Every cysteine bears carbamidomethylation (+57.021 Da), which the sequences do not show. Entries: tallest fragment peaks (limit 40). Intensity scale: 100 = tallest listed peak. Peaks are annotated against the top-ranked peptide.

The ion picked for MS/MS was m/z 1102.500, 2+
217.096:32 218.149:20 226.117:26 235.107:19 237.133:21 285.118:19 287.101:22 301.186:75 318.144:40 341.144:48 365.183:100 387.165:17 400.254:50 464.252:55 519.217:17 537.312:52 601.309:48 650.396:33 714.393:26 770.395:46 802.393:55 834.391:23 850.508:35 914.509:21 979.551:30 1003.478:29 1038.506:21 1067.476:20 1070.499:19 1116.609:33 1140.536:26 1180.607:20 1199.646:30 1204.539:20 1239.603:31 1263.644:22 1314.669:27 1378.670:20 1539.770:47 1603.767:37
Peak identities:
y(2)	218.149
y(3)	365.183
y(4)	464.252
y(5)	601.309
y(6)	714.393
y(8)	914.509
y(10)	1180.607
y(14)++	834.391
b(2)	235.107
y(3)-CH4SO	301.186
y(4)-CH4SO	400.254
y(5)-CH4SO	537.312
y(6)-CH4SO	650.396
y(8)-CH4SO	850.508
y(9)-CH4SO	979.551
y(10)-CH4SO	1116.609
y(11)-CH4SO	1263.644
y(12)-CH4SO	1378.670
y(14)-CH4SO++	802.393
b(2)-H2O	217.096
b(3)-H2O	318.144
b(5)-H2O	519.217
precursor-CH4SO++	1070.499
PQD internal	341.144
Peptide matches:
#1 FSTSNPQDM(ox)HESILHVM(ox)AK [near certain]
Modifications: oxidation on M9 and oxidation on M17; Chemical formula: C93H146N26O32S2; Calculated mass: 2203.0038 Da; Share of listed intensity explained: 67%; Cleavages seen: 9 of 18; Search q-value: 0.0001; Species: Flavobacterium johnsoniae; Order not shown by the fragments: F1-S2, T3-N5, P6-M9, H10-E11, S12-I13, A18-K19

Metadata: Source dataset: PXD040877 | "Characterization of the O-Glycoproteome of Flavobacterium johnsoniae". This sample is of Flavobacterium johnsoniae UW101 origin. Recorded for this sample: strain: UW101; material: soluble fraction; extract: SDS-PAGE gel bands, trypsin digest. The digest was prepared with trypsin. These spectra were measured on Orbitrap Fusion Lumos.